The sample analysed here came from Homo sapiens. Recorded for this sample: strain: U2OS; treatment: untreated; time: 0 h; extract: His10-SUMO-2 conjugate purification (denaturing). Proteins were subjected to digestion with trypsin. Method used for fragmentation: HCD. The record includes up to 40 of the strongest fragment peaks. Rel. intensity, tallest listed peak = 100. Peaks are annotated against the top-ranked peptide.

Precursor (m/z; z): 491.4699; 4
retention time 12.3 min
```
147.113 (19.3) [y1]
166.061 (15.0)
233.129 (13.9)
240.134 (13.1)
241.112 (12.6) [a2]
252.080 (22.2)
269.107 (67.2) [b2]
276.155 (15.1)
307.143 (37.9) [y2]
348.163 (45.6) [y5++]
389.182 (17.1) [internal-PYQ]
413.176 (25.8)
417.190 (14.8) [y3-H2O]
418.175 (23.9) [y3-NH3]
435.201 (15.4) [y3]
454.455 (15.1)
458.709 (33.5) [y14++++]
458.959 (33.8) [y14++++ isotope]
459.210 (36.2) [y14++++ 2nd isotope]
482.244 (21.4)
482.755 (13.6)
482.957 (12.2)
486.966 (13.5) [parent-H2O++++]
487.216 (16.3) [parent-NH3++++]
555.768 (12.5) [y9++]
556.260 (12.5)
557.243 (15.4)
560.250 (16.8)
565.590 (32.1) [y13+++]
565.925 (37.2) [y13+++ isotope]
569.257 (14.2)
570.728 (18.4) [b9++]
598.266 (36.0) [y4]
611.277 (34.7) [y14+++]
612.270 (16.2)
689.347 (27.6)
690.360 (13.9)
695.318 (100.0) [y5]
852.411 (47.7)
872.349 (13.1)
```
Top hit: MHMRC(+57.02)HTGEKPYQC(+57.02)K
Confidence: 0.99
Formula: C80H127N27O23S4
Calculated mass: 1961.8481 Da
Error: +1.2 ppm
Share of listed intensity explained: 66%
Bond coverage: 9 of 14
Organism: Homo sapiens
Neutral mass: 1961.850 Da
Order not shown by the fragments: M3-H6, T7-E9